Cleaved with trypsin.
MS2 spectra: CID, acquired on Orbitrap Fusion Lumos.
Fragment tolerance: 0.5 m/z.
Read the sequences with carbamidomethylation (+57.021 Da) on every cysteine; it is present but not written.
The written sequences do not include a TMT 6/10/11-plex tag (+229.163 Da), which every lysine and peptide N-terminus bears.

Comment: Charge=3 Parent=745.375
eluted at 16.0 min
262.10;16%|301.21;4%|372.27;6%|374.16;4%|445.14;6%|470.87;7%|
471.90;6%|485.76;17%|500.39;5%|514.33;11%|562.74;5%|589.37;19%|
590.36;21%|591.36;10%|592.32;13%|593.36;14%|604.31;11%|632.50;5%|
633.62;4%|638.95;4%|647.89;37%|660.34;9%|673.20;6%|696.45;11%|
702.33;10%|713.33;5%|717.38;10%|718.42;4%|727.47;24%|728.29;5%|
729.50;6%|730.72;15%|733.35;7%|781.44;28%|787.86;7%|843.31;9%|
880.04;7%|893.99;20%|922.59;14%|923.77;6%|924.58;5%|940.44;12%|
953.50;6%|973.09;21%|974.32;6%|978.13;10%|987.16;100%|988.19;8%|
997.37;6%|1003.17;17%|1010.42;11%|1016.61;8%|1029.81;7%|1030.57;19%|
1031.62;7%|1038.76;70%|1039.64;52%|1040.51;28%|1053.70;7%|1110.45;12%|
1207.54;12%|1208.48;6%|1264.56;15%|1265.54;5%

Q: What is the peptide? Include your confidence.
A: GTGSQGPRGPP[+15.9949]GPP[+15.9949]GPQGESR (prob. 90%)

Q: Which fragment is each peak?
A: 987.16: b19++ | 647.89: b12++ | 781.44: b15++ | 893.99: b17++ | 1030.57: b20++ | 485.76: b8++ | 262.10: y2+ | 1264.56: y13+ | 922.59: b18++ | 1207.54: y12+ | 1110.45: y11+ | 940.44: y9+ | 514.33: b9++ or b4-H2O+ | 696.45: b13++ | 604.31: y12++ | 1010.42: b9-NH3+ | 717.38: b6+ | 978.13: b19-H2O++ | 702.33: y14-NH3++ or y14-H2O++ | 843.31: y8+ | 660.34: b5+ | 470.87: y9++ | 787.86: y16++ | 445.14: b3+ | 1208.48: y12+ 13C | 997.37: y10+ | 953.50: b8-NH3+ | 673.20: y6+ | 1265.54: y13+ 13C | 562.74: b10++ | 713.33: y7-NH3+ | 638.95: b12-H2O++ | 374.16: y3-NH3+ | 718.42: b6+ 13C

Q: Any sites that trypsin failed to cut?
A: 1, C-terminal to R8.

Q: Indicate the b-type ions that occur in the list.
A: b3, b5, b6, b8, b10, b12, b13, b15, b17, b18, b19 and b20.